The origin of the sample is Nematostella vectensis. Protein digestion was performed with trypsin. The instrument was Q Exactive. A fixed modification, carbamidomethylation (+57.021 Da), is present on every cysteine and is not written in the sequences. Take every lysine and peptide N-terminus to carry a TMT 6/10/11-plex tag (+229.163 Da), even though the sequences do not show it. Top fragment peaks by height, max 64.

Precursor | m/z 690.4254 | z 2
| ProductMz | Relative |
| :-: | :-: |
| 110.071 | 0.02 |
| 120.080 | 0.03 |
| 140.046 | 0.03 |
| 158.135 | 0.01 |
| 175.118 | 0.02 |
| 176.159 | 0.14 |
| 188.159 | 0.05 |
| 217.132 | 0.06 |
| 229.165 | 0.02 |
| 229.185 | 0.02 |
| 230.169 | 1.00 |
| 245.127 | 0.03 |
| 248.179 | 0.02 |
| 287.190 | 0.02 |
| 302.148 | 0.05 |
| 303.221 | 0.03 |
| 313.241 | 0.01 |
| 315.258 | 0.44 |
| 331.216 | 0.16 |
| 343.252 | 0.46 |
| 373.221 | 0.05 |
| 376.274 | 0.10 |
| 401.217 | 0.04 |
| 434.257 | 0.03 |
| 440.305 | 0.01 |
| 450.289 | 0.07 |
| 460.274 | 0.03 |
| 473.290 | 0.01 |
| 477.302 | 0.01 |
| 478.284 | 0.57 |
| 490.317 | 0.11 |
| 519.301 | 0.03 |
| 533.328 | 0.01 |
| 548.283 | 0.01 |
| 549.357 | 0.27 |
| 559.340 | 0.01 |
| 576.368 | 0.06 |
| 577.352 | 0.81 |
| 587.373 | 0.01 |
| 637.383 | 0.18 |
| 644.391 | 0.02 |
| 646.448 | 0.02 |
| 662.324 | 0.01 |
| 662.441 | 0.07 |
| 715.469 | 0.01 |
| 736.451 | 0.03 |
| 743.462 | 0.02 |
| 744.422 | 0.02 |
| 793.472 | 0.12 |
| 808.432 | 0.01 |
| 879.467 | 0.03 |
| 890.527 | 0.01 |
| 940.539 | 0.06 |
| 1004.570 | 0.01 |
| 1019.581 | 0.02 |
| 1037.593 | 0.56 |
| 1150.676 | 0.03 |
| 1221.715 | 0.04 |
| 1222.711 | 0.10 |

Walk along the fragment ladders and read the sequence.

Precursor record: m/z 690.4254 | charge 2+ | neutral mass 1378.836 Da.

Start at 19.018 (water plus a proton) and follow the y series from the C-terminus:
y1 376.274: +357.256 = K(+229.16)
y2 490.317: +114.043 = N
y3 637.383: +147.066 = F
y4 736.451: +99.068 = V
y5 793.472: +57.021 = G
y6 940.539: +147.067 = F
y7 1037.593: +97.054 = P
From the end of the y ladder to the whole peptide (MH+): 342.25 = L/I with the terminal +229.16

b ions read from the N-terminal end; the starting point is a proton (1.007):
b1 343.252: +342.245 = L/I with the terminal +229.16
b2 440.305: +97.053 = P
b3 587.373: +147.068 = F
b4 644.391: +57.018 = G
b5 743.462: +99.071 = V
b6 890.527: +147.065 = F
b7 1004.570: +114.043 = N
From the end of the b ladder to the whole peptide (MH+, less water): 357.26 = K(+229.16)

The peptide matched here is IPFGVFNK; its mass is calculated as 1378.838 Da. These steps cannot tell L from I.

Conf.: 99%
Assignments:
230.169  whole tag
1037.593  y7
343.252  b1
315.258  a1
637.383  y3
793.472  y5
490.317  y2
376.274  y1
940.539  y6
302.148  internal PFG
401.217  internal PFGV
519.301  y7^2+
736.451  y4
120.080  imm(F)
644.391  b4
743.462  b5
587.373  b3
548.283  internal PFGVF
890.527  b6
440.305  b2
473.290  y2-NH3
715.469  a5
1004.570  b7
662.324  internal PFGVFN